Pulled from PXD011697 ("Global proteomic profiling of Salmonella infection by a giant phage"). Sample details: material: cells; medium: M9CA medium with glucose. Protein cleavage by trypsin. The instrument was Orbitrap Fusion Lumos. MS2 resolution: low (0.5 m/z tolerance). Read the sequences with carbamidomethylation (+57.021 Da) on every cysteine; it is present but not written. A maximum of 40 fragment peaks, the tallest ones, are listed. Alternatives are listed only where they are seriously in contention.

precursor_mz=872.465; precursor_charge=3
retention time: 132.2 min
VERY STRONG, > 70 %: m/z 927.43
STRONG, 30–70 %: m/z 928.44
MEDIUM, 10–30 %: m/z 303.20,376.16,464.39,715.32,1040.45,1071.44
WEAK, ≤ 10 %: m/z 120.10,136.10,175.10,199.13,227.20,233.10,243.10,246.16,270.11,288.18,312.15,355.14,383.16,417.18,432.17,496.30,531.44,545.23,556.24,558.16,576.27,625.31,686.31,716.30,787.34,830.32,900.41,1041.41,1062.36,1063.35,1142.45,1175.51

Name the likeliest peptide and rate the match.
1) LFDLSLGGMGALLESAIPDGLIEGAR	99%

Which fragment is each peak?
* 120.10 = imm. F
* 175.10 = y1
* 233.10 = a2
* 243.10 = b2-H2O
* 246.16 = y2
* 303.20 = y3
* 376.16 = b3
* 432.17 = y4
* 464.39 = y9^2
* 545.23 = y5
* 556.24 = y11^2
* 558.16 = b5-H2O
* 576.27 = b5
* 715.32 = y7
* 716.30 = y7+i
* 830.32 = y8
* 927.43 = y9
* 928.44 = y9+i
* 1040.45 = y10
* 1041.41 = y10+i
* 1062.36 = b11
* 1175.51 = b12

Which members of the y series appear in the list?
y1, y2, y3, y4, y5, y7, y8, y9, y10 and y11.

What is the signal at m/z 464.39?
Peak at m/z 464.39, assigned y9^2: the last 9 residues (PDGLIEGAR), charge 2+.

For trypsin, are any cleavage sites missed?
There are none.